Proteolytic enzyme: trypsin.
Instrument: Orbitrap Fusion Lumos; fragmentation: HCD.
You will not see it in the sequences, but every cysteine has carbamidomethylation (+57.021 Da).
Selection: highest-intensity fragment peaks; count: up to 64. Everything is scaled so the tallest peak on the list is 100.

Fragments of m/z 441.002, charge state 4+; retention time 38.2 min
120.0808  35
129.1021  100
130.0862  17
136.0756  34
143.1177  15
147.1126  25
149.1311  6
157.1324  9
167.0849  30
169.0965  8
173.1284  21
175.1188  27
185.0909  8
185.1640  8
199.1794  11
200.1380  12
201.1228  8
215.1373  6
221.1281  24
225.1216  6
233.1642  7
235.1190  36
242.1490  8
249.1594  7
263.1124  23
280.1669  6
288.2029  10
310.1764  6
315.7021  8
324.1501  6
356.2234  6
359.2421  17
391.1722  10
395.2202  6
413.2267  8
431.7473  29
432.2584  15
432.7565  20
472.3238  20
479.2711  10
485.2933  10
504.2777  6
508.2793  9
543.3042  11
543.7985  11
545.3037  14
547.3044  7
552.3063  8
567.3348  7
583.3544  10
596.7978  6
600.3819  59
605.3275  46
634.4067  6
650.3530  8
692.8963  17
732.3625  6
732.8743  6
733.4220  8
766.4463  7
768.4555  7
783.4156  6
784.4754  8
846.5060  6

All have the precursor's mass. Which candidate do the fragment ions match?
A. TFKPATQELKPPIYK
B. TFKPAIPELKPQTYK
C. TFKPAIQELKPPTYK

(C)
Ion matches (b and y): 5 for A, 5 for B and 9 for C.

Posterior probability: 99%
Ions assigned: 120.0808 -> imm F | 129.1021 -> y1-H2O | 130.0862 -> y1-NH3 | 136.0756 -> imm Y | 147.1126 -> y1 | 221.1281 -> a2 | 310.1764 -> y2 | 479.2711 -> y8-H2O++ | 508.2793 -> y4 | 543.3042 -> y9-H2O++ | 543.7985 -> y9-NH3++ | 545.3037 -> b5 | 552.3063 -> y9++ | 605.3275 -> y5 | 692.8963 -> y12++ | 733.4220 -> y6 | 846.5060 -> y7